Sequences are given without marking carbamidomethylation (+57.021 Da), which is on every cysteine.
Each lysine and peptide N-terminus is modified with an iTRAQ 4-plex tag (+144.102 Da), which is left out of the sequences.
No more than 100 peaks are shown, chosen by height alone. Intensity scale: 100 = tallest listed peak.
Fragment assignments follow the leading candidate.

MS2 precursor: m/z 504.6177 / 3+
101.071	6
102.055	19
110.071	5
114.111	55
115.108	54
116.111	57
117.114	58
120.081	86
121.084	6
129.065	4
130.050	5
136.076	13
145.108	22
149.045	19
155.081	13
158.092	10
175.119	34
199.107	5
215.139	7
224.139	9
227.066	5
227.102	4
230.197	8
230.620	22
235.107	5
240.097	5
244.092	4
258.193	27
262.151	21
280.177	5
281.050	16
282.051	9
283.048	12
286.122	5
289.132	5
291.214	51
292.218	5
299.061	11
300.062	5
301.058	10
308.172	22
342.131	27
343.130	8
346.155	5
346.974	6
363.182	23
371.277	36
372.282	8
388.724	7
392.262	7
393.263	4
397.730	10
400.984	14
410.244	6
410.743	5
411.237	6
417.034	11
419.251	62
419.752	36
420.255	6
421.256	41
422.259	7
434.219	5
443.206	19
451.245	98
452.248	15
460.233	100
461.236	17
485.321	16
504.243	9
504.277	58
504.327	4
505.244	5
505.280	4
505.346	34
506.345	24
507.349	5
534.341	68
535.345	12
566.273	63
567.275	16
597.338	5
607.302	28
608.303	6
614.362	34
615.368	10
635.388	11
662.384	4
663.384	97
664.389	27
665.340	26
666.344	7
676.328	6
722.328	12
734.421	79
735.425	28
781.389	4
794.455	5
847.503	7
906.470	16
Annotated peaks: 102.06 -> immonium E, 114.11 -> reporter ion, 115.11 -> reporter ion, 116.11 -> reporter ion, 117.11 -> reporter ion, 136.08 -> immonium Y, 145.11 -> whole tag, 230.20 -> a(1)+, 258.19 -> b(1)+, 291.21 -> y(1)+, 292.22 -> y(1)+ M+1, 371.28 -> b(2)+, 372.28 -> b(2)+ M+1, 434.22 -> y(2)-NH3+, 451.25 -> y(2)+, 452.25 -> y(2)+ M+1, 534.34 -> b(3)+, 535.35 -> b(3)+ M+1, 566.27 -> y(3)+, 567.28 -> y(3)+ M+1, 635.39 -> a(4)+, 663.38 -> b(4)+, 664.39 -> b(4)+ M+1, 665.34 -> y(4)+, 666.34 -> y(4)+ M+1, 734.42 -> b(5)+, 735.43 -> b(5)+ M+1, 847.50 -> b(6)+
Best match: LLYEALVDCK [0.99]
Formula: C63[13C]6H114N14[15N]2O19S
Monoisotopic mass: 1510.8309 Da
Bond coverage: 9 of 9
Protein: Eukaryotic translation initiation factor 3 subunit M (Eif3m, Q99JX4)
Species: Mus musculus
Neutral mass: 1510.831 Da

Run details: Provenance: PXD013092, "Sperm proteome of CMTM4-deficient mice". Taxon: Mus musculus. Recorded for this sample: material: sperm; itraq mix: Cmtm4 knockout and wild type. Proteins were subjected to digestion with trypsin. Acquisition instrument: Q Exactive.